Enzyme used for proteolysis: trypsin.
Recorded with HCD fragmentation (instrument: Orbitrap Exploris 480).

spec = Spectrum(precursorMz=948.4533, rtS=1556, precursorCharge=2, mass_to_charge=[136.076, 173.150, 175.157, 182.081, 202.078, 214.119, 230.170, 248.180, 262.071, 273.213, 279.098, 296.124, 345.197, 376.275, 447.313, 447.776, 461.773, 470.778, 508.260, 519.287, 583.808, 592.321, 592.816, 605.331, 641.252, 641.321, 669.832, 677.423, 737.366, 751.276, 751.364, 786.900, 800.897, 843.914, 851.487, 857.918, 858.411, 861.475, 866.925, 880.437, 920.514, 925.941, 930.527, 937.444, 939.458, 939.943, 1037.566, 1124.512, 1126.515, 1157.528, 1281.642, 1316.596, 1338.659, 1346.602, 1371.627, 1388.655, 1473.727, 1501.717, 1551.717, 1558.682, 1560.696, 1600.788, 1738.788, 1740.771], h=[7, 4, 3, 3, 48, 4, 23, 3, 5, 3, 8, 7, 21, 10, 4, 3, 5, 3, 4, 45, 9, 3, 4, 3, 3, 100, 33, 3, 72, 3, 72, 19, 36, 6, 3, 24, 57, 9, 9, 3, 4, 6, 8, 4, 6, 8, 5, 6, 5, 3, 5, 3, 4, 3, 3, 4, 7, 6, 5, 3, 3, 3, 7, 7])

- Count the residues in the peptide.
  Residue count: 12.

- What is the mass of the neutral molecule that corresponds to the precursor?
  With 1.00728 as the proton mass, (m/z − 1.00728) × 2 = 1894.892 Da.

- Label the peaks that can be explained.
  182.081 → y1 +Y
296.124 → y2 +N
1388.655 → y10
1551.717 → y11 +Y
345.197 → b1 +(+229.16)-D
508.260 → b2 +Y
1037.566 → b5 +GK(+229.16)D
583.808 → b6^2+ +E
1281.642 → b7 +D
641.321 → b7^2+
1338.659 → b8 +G
669.832 → b8^2+
1501.717 → b9 +Y
751.364 → b9^2+
1600.788 → b10 +V
800.897 → b10^2+
857.918 → b11^2+ +N
279.098 → y2-NH3
1371.627 → y10-NH3
1473.727 → a9
939.458 → parent-H2O^2+
939.943 → parent-NH3^2+
214.119 → internal VN
136.076 → imm Y
230.170 → whole tag

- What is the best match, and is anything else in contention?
  (+229.16)-DYGK(+229.16)DEDGYVNY [99%]

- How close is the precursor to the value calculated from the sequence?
  Computed m/z 948.4568, giving -3.7 ppm error.

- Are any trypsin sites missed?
  1, namely after K4.

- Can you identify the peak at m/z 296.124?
  That's y2 at m/z 296.124, in other words the last 2 residues (NY), charge 1+.

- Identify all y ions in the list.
  y1, y2, y10 and y11.